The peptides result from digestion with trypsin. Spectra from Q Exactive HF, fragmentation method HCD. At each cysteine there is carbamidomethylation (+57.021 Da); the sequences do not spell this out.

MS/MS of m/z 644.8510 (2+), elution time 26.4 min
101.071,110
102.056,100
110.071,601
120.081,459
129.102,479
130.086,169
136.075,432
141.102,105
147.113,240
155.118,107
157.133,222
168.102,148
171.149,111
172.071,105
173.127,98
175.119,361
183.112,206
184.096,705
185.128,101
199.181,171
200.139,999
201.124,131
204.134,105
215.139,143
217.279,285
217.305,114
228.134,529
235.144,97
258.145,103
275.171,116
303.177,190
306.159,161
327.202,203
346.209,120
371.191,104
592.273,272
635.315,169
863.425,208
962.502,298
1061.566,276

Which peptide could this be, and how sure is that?
NIVVK[+100.0160]TVEMR
Confidence: very high, 99%

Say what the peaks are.
immonium E	102.056
y1	175.119
a2	200.139
b2	228.134
y2	306.159
b3	327.202
y5	635.315
y6	863.425
y7	962.502
y8	1061.566